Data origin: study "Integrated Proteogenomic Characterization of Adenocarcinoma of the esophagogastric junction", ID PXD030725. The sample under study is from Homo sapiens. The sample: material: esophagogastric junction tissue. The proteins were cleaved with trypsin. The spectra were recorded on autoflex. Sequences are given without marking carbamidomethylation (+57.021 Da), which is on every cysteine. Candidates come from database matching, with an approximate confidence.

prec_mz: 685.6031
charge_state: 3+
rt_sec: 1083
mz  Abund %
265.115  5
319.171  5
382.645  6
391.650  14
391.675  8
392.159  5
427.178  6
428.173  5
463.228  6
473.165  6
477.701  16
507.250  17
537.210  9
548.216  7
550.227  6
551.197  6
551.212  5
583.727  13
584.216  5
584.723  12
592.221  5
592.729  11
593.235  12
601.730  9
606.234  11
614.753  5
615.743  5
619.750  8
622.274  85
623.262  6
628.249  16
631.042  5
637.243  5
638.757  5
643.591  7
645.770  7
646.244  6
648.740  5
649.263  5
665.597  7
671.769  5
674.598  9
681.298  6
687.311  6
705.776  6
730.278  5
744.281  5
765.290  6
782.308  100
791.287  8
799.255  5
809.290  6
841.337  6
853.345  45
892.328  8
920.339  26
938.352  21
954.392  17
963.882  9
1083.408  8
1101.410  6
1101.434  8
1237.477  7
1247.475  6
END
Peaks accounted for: 319.171 y(3), 507.250 y(5), 622.274 y(6), 782.308 y(7), 853.345 y(8), 427.178 y(8)++, 954.392 y(9), 477.701 y(9)++, 646.244 b(5), 938.352 b(7), 1101.410 b(8), 551.212 b(8)++, 601.730 b(9)++, 637.243 b(10)++, 765.290 y(7)-NH3, 550.227 y(10)-H2O++, 614.753 y(11)-H2O++, 791.287 b(6)-H2O, 920.339 b(7)-H2O, 1083.408 b(8)-H2O, 592.729 b(9)-H2O++, 628.249 b(10)-H2O++, 809.290 b(13)-H2O++, 593.235 int. EYHY
Leading candidate: ESEYHYEYTACDSTGSR
Confidence: 99%
Chemical formula: C85H119N23O35S; Theoretical neutral mass: 2053.7960 Da; Error: -4.1 ppm; Cleavages seen: 8 of 16; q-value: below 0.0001; Source protein: Endosome/lysosome-associated apoptosis and autophagy regulator 1 (ELAPOR1, Q6UXG2); Organism: Homo sapiens; Observed mass: 2053.787 Da; Stretches of unproven order: E1-H5, Y6-E7, S13-T14, G15-R17